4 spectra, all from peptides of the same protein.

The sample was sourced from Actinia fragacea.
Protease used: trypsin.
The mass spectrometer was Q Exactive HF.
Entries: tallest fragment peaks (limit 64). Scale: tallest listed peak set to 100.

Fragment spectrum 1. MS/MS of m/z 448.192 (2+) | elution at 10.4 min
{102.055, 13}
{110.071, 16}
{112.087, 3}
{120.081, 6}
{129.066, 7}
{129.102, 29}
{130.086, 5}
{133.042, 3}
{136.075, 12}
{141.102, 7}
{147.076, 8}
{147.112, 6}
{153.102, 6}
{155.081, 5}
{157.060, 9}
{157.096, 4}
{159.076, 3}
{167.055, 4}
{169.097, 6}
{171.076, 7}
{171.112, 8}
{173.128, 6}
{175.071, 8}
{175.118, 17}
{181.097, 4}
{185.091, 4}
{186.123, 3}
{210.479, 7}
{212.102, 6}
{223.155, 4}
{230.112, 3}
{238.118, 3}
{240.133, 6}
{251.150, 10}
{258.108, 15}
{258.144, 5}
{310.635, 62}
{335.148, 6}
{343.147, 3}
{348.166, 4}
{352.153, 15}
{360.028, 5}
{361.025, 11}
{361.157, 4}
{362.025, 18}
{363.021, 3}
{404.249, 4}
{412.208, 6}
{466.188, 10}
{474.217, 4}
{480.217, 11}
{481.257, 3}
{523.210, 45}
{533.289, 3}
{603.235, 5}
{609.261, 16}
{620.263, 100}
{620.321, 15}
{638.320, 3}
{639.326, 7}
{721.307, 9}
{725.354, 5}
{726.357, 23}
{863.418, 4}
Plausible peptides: {"SSTPGMC[Carbamidomethyl]R": "high, 99%"}
Ion assignments:
175.118	y1
335.148	y2
466.188	y3
523.210	y4
620.263	y5
310.635	y5++
721.307	y6
361.157	y6++
175.071	b2
603.235	y5-NH3
352.153	y6-H2O++
157.060	b2-H2O
258.108	b3-H2O
147.076	a2
155.081	PG internal
112.087	immonium R-NH3
133.042	immonium C(cam)
Likely also present: HLDNELSEKEK, charge 3, m/z 447.89; its peaks: y1 147.112, b2 251.150, y3 404.249, b4 480.217, y4 533.289, b5 609.261, y5 620.321

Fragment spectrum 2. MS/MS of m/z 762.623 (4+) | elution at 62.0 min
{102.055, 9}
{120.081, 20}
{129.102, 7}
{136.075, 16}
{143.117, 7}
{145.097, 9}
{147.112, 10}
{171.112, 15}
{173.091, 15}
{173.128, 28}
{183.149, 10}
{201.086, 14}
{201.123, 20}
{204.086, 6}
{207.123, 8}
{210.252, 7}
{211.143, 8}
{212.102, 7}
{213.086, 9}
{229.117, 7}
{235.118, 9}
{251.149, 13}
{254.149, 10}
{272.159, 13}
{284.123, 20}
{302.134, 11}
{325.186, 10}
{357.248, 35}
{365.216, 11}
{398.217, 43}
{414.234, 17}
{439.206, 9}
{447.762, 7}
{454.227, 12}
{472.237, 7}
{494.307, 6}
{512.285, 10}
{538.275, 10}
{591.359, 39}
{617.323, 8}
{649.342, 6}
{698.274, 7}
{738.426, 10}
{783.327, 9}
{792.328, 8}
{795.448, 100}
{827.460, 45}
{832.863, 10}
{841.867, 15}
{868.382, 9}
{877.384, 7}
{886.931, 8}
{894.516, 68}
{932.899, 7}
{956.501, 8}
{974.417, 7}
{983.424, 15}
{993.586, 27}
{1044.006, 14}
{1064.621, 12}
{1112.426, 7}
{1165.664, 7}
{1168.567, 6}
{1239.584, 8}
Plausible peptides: {"LGTAEVEDAMDNHEAVAETAVVGFPHPIK": "high, 99%"}
Ion assignments:
147.112	y1
357.248	y3
494.307	y4
591.359	y5
738.426	y6
795.448	y7
894.516	y8
447.762	y8++
993.586	y9
1064.621	y10
1165.664	y11
171.112	b2
272.159	b3
472.237	b5
792.328	b15++
841.867	b16++
877.384	b17++
129.102	y1-H2O
254.149	b3-H2O
325.186	b4-H2O
454.227	b5-H2O
783.327	b15-H2O++
832.863	b16-H2O++
868.382	b17-H2O++
932.899	b18-H2O++
983.424	b19-H2O++
143.117	a2
145.097	TA-CO internal
173.091	TA internal
183.149	PI-CO internal
201.086	AE internal
201.123	EV-CO internal
207.123	PH-CO internal
211.143	PI internal
229.117	EV internal
235.118	PH internal
284.123	TAE-H2O internal
302.134	TAE internal
439.206	GFPH internal
102.055	immonium E
120.081	immonium F

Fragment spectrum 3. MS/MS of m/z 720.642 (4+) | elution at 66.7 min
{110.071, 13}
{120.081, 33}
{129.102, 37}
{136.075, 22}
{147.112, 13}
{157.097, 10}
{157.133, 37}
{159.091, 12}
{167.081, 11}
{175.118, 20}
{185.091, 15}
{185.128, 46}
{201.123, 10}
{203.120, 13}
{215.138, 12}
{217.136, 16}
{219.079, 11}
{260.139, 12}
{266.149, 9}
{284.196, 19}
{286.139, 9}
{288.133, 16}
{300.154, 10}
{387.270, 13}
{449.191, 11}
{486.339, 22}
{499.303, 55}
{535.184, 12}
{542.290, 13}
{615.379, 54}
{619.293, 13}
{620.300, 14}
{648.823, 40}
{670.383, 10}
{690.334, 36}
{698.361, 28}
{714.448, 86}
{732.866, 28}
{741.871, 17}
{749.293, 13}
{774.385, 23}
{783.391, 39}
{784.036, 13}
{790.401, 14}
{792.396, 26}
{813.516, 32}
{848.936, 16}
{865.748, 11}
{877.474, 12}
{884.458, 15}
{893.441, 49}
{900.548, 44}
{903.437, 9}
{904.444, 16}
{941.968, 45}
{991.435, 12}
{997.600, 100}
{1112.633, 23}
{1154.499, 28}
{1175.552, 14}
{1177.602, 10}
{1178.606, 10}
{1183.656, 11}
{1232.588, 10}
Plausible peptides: {"KVAQDKPDELGDVSTLADPSVVEVIVR": "high, 99%"}
Ion assignments:
175.118	y1
387.270	y3
486.339	y4
615.379	y5
714.448	y6
813.516	y7
900.548	y8
997.600	y9
499.303	y9++
1112.633	y10
1183.656	y11
542.290	b5
670.383	b6
648.823	b12++
698.361	b13++
741.871	b14++
792.396	b15++
848.936	b16++
884.458	b17++
941.968	b18++
732.866	b14-H2O++
783.391	b15-H2O++
157.097	PS-CO internal
157.133	LA-CO internal
167.081	PS-H2O internal
185.091	PS internal
185.128	LA internal
215.138	TL internal
286.139	LGD internal
300.154	ELG internal

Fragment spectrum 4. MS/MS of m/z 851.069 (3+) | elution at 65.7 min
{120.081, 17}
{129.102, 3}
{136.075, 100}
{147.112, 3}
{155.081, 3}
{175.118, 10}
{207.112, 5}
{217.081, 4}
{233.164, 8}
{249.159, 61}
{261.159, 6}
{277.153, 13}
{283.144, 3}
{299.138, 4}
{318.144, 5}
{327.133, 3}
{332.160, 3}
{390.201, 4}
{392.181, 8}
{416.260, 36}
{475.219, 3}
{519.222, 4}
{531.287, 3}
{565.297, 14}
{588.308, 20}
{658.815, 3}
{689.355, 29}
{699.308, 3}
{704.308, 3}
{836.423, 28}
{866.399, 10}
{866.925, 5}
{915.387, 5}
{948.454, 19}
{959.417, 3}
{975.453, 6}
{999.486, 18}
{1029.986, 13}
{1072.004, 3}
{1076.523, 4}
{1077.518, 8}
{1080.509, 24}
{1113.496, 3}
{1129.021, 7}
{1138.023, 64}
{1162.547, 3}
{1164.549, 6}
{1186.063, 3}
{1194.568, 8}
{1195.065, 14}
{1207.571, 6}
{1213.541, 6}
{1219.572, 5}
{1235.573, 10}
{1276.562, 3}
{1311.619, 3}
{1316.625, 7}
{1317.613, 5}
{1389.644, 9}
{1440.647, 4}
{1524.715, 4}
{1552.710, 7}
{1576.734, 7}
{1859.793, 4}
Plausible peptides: {"YLDTYYRPYPGYYFTGDGALR": "high, 99%"}
Ion assignments:
175.118	y1
416.260	y4
531.287	y5
588.308	y6
689.355	y7
836.423	y8
999.486	y9
1162.547	y10
1219.572	y11
1316.625	y12
658.815	y12++
1576.734	y14
866.925	y15++
948.454	y16++
1029.986	y17++
1080.509	y18++
1138.023	y19++
1194.568	y20++
277.153	b2
392.181	b3
975.453	b7
1235.573	b9
1389.644	b11
1552.710	b12
1072.004	y18-NH3++
1129.021	y19-H2O++
475.219	b4-H2O
249.159	a2
1207.571	a9
1524.715	a12
155.081	PG internal
217.081	DT internal
299.138	YY-CO internal
318.144	YPG internal
327.133	YY internal
120.081	immonium F
136.075	immonium Y
1195.065	y20++ isotope

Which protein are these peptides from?
Acetyl-coenzyme A synthetase (LOC116287700, A0A6P8H1G6, Actinia tenebrosa).

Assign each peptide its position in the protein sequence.
SSTPGMCR (486-493), YLDTYYRPYPGYYFTGDGALR (502-522), LGTAEVEDAMDNHEAVAETAVVGFPHPIK (545-573), KVAQDKPDELGDVSTLADPSVVEVIVR (636-662).

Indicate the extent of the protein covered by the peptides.
Of the 677 residues in the protein, the peptides cover 85, or 13%.